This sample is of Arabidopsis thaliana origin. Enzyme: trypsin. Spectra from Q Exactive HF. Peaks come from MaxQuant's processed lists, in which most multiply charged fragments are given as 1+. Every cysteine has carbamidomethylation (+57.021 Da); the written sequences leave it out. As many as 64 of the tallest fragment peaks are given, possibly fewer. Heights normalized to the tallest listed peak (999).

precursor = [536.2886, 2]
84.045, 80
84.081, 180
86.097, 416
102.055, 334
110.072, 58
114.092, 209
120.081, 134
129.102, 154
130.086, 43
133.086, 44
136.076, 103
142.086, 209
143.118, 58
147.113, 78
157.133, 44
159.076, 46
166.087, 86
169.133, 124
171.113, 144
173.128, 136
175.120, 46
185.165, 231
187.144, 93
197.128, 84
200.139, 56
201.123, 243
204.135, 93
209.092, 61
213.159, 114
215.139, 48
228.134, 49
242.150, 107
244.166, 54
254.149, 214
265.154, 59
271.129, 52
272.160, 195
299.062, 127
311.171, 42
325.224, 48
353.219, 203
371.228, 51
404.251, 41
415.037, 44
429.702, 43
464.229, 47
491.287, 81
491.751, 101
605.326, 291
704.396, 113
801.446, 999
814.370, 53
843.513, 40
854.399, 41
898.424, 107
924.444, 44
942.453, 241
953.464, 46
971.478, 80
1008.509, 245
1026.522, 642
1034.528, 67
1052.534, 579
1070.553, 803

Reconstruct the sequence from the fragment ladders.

The 2+ precursor ion, m/z 536.2886, has neutral mass 1070.563 Da.

y series read C-terminus first; origin at water plus a proton (19.018):
y1 147.113: +128.095 = K
y2 204.135: +57.022 = G
y4 404.251: +200.116 = a gap that fits L/I + S, or T + V (order open)
y5 491.287: +87.036 = S
y6 605.326: +114.039 = N
y7 704.396: +99.070 = V
y8 801.446: +97.050 = P
Between the last y ion and the whole peptide (MH+): 270.12 = an open gap

Beginning at a proton (1.007), read the b ions from the N-terminus:
b1 142.086: +141.079 = V with the terminal +42.01
b2 271.129: +129.043 = E

That gives [Acetyl]-VEPVNS<200.116>GK; these steps do not settle the rest.

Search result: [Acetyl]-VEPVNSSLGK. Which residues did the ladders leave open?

The gap of 200.116 is SL, calculated 200.116.
The peptide's calculated mass is 1070.561 Da.

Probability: 99%
Assigned peaks:
- 84.045: immonium E-H2O
- 84.081: immonium K-NH3
- 86.097: immonium L/I
- 102.055: immonium E
- 114.092: a(1)
- 129.102: y(1)-H2O
- 130.086: y(1)-NH3
- 142.086: b(1)
- 147.113: y(1)
- 204.135: y(2)
- 271.129: b(2)
- 311.171: PVN internal
- 404.251: y(4)
- 491.287: y(5)
- 605.326: y(6)
- 704.396: y(7)
- 801.446: y(8)